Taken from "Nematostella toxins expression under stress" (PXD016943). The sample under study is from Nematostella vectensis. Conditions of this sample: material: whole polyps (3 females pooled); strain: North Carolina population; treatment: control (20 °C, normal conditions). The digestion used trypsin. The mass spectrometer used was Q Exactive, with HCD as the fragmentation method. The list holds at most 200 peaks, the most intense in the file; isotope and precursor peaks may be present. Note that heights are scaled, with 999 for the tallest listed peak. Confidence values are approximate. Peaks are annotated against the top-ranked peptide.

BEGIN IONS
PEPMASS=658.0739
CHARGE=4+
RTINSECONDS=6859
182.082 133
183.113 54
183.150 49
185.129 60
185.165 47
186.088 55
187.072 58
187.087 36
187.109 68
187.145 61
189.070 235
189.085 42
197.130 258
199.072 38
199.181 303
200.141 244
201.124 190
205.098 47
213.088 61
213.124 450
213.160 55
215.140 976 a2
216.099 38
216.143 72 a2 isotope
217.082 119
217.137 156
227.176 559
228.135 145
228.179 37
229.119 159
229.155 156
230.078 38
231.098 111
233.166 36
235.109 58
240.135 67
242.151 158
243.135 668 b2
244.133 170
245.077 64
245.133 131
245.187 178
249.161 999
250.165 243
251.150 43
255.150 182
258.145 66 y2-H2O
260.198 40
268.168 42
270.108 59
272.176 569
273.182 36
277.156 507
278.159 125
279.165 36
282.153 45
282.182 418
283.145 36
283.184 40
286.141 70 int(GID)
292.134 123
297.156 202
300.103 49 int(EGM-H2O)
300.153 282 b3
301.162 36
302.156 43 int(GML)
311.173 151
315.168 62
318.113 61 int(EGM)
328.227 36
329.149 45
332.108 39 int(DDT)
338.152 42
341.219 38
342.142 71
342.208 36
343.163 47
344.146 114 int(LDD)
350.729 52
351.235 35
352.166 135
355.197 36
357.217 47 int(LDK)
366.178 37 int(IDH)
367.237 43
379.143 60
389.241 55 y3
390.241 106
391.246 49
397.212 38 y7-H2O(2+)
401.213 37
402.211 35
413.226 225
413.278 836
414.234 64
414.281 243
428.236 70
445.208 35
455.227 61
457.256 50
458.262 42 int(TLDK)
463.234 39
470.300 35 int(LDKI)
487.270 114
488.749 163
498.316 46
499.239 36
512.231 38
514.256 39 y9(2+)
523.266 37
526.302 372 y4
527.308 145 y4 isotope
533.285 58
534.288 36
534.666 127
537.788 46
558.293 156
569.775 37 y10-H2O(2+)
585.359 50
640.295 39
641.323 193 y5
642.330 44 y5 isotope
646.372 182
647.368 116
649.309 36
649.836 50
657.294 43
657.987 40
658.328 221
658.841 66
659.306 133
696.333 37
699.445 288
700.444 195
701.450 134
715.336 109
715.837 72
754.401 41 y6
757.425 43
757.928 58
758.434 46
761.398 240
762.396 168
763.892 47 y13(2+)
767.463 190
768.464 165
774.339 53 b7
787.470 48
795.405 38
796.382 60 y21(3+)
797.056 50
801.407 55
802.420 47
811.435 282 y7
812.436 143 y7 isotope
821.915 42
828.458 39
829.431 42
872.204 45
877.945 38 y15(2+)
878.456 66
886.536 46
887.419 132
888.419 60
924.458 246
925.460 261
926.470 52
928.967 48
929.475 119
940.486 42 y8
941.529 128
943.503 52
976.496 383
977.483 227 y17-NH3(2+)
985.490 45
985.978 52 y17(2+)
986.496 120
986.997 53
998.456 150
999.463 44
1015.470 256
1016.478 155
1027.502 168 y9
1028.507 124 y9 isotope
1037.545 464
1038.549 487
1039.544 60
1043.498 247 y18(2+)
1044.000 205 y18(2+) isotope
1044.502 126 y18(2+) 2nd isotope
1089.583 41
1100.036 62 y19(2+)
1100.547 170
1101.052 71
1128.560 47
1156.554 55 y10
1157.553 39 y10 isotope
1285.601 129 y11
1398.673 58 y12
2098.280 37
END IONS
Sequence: IEGMLDDTLDKIEESEGIDHLEK, probability 0.99
Chemical formula: C111H181N27O44S
Share of listed intensity explained: 23%
Backbone bonds with an ion: 18 of 22
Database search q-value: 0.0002
Protein match: Importin subunit alpha (NEMVEDRAFT_v1g195115, A7T055)
Location: 444-466
Measured neutral mass: 2628.266 Da
Likely interfering peptide: YILYDLNFPR (2+), giving 277.156 [b2], 390.241 [b3], 533.285 [y4], 646.372 [y5], 761.398 [y6], 924.458 [y7], 1037.545 [y8]